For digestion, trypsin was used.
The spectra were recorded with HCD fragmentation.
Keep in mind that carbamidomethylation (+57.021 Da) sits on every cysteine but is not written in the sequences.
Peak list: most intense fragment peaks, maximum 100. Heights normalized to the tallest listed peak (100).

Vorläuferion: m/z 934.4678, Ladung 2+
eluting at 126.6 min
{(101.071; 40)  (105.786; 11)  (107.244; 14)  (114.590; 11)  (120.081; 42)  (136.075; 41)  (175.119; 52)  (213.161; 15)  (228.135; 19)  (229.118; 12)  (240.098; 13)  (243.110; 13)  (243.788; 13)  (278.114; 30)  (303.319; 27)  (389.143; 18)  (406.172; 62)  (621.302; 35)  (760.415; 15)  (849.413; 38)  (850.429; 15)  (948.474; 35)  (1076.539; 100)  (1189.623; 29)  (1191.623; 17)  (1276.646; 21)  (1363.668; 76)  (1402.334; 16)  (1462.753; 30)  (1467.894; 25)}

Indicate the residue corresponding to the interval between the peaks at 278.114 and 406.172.
The residue mass of glutamine (Q) is 128.059, which matches the gap of 128.058.

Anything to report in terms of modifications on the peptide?
None.

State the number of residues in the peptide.
It has 17 residues.

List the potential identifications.
YNQVSSLGAVLDMVTDR
Estimated confidence: 0.99
Other contenders: none

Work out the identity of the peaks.
101.071 (imm(Q)), 136.075 (imm(Y)), 175.119 (y1), 213.161 (int(VL)), 228.135 (int(QV)), 229.118 (int(LD)), 243.110 (int(NQ)), 278.114 (b2), 389.143 (b3-17), 406.172 (b3), 621.302 (y5), 849.413 (b8), 948.474 (y8), 1076.539 (y10), 1189.623 (y11), 1276.646 (y12), 1462.753 (y14)

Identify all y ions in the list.
y1, y5, y8, y10, y11, y12 and y14.

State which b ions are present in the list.
b2, b3 and b8.

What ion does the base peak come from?
m/z 1076.539 = y10; the last 10 residues (GAVLDMVTDR), charge 1+.